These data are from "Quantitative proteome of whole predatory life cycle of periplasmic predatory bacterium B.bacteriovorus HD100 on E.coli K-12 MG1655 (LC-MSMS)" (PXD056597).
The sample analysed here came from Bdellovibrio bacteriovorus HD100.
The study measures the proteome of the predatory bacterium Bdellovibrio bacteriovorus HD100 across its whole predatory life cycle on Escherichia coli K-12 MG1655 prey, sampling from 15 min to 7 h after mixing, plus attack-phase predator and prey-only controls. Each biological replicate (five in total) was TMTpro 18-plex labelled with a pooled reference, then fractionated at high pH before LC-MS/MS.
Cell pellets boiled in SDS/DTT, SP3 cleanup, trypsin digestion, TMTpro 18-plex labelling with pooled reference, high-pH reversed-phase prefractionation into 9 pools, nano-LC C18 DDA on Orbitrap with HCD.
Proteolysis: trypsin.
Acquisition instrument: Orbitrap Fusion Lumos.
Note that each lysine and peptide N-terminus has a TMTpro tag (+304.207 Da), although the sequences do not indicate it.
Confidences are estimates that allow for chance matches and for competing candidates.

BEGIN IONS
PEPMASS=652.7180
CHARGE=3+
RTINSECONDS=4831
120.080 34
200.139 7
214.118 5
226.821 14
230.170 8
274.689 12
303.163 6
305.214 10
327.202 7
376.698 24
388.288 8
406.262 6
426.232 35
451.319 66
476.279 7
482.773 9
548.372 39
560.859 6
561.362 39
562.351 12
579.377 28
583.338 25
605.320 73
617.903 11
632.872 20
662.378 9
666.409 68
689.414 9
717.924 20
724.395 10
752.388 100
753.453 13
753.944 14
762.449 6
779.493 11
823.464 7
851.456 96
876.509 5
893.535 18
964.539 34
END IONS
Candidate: GNEFVLVNLSQK 99%
Modifications: only the fixed ones
Monoisotopic mass: 1955.1337 Da
Intensity explained: 64%
Protein's organism: Bdellovibrio bacteriovorus
Precursor neutral mass: 1955.132 Da
Order taken from the database: G1-N2
Identified fragments: 752.388: b4, 851.456: b5, 605.320: b3, 666.409: y3, 451.319: y1, 964.539: b6, 120.080: F immonium, 579.377: y2, 893.535: y5, 562.351: y2-NH3, 779.493: y4, 305.214: tag ion, 724.395: a4, 823.464: a5, 327.202: internal-LVN, 476.279: b2, 214.118: internal-VN, 876.509: y5-NH3